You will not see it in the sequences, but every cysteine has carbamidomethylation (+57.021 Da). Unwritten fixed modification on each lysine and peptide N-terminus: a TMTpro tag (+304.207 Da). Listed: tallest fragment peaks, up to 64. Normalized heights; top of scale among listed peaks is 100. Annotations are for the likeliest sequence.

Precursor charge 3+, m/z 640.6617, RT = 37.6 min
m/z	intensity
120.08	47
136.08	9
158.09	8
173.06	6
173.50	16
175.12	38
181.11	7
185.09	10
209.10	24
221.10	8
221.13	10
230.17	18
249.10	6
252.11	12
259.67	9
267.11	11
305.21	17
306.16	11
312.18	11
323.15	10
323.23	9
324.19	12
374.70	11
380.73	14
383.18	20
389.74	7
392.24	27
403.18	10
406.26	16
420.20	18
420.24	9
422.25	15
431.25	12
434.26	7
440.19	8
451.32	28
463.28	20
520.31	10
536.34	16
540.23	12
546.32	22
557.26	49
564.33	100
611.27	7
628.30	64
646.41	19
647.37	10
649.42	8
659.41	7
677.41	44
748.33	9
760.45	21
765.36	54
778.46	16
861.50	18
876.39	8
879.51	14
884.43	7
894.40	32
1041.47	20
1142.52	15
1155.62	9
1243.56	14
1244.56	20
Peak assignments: 120.08 imm. F | 158.09 y1-NH3 | 175.12 y1 | 181.11 int(HA-CO) | 209.10 int(HA) | 249.10 int(EH-H2O) | 252.11 int(HN) | 267.11 int(EH) | 305.21 cleaved tag | 306.16 y2 | 323.15 int(AHN) | 383.18 y6²⁺ | 403.18 y3-NH3 | 406.26 b1 | 420.20 y3 | 463.28 b2 | 536.34 a3 | 540.23 y4-NH3 | 546.32 b3-H2O | 557.26 y4 | 564.33 b3 | 611.27 y5-NH3 | 628.30 y5 | 649.42 a4 | 659.41 b4-H2O | 677.41 b4 | 748.33 y6-NH3 | 760.45 b5-H2O | 765.36 y6 | 778.46 b5 | 861.50 b6-H2O | 876.39 y7-H2O | 879.51 b6 | 894.40 y7 | 1041.47 y8 | 1142.52 y9 | 1155.62 b8 | 1243.56 y10 | 1244.56 y10+i
Candidate peptides:
* TGTITTFEHAHNMR | confident, 99%
Chemical formula: C76[13C]7H131N23[15N]2O25S
Calculated mass: 1918.9644 Da
Error: -0.6 ppm
Explained intensity: 74%
Backbone bonds with an ion: 13 of 13
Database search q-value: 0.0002
Protein: Elongation factor 2 (Eef2, P05197)
Protein positions: 482-495
Neutral mass: 1918.963 Da
Stretches of unproven order: none

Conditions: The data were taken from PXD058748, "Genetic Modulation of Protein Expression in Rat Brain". In terms of species, the sample is from Rattus norvegicus. Recorded for this sample: material: whole brain. For digestion, trypsin was used. Recorded with HCD fragmentation (instrument: Orbitrap Fusion).